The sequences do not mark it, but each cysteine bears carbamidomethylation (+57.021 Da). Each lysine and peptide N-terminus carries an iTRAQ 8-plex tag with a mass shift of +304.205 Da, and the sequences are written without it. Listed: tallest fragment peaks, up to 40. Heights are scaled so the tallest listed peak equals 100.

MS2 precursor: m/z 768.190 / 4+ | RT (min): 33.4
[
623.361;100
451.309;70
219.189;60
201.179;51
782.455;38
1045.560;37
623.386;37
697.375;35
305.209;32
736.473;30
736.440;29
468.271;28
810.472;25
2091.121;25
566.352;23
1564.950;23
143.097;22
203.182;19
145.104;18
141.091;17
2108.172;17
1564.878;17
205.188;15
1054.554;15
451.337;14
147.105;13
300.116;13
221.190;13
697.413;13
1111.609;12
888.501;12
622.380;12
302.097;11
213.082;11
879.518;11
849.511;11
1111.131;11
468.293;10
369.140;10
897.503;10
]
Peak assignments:
y2: 566.352
y3: 623.361
y4: 736.440
b1: 468.271
b4: 697.375
b5: 810.472
b6: 897.503
b9++: 782.455
b11++: 888.501
b15++: 1054.554
b15-NH3: 2091.121
b15-H2O++: 1045.560
internal PDS: 300.116
Ranked matches:
1. YTAGISFSKPDSSASIILGDK [99%]
Bond coverage: 10 of 20; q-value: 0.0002

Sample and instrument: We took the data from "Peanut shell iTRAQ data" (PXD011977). The sample analysed here came from Arachis hypogaea. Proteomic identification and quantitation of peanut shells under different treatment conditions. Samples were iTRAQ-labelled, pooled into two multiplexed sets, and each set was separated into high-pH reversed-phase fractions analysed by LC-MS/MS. Sample details: run type: fraction series; material: shell; extract: high-pH reversed-phase peptide fraction; itraq channels: mixed treatment conditions. Proteins were cut into peptides with trypsin. The instrument used was TripleTOF 5600.